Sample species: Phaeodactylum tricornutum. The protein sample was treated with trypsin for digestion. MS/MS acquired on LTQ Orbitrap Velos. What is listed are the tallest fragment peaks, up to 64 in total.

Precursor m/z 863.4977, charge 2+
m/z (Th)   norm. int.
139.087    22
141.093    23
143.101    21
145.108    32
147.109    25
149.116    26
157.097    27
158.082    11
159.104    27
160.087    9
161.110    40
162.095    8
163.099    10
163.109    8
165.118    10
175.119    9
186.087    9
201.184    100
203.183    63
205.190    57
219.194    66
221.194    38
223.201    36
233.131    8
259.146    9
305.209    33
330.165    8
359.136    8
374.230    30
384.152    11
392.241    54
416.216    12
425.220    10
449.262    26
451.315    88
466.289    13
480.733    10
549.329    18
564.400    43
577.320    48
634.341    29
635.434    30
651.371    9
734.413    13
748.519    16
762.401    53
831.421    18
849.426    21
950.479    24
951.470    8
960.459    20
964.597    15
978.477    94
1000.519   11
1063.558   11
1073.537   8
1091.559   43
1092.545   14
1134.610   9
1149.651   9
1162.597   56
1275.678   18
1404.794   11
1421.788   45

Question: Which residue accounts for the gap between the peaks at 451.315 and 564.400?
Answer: Spacing 113.085 -> leucine or isoleucine (L/I), residue mass 113.084.

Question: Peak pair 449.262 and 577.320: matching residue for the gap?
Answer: Gap: 128.058 | Match: glutamine (Q) | Residue mass: 128.059

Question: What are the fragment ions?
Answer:
m/z 451.32: y(1) +K(itraq8)
m/z 564.40: y(2) +L
m/z 635.43: y(3) +A
m/z 748.52: y(4) +L
m/z 964.60: y(6) +SE
m/z 392.24: b(1) +(itraq8)-S
m/z 449.26: b(2) +G
m/z 577.32: b(3) +Q
m/z 634.34: b(4) +G
m/z 762.40: b(5) +Q
m/z 849.43: b(6) +S
m/z 978.48: b(7) +E
m/z 1091.56: b(8) +L
m/z 1162.60: b(9) +A
m/z 1275.68: b(10) +L
m/z 831.42: b(6)-H2O
m/z 960.46: b(7)-H2O
m/z 1073.54: b(8)-H2O
m/z 549.33: a(3)
m/z 950.48: a(7)
m/z 1063.56: a(8)
m/z 186.09: int GQ
m/z 330.17: int SEL
m/z 305.21: tag ion

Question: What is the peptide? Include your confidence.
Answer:
1. (itraq8)-SGQGQSELALK(itraq8) (confidence 0.99)

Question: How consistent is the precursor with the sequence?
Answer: That is an error of -4.3 ppm, since the calculated m/z is 863.5014.

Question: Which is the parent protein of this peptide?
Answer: Uncharacterized protein (PTTT1_LOCUS17549, A0A8J9X3T6), residues 220 to 230.

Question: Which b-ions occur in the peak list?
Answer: b1, b2, b3, b4, b5, b6, b7, b8, b9 and b10.

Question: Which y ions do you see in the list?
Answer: y1, y2, y3, y4 and y6.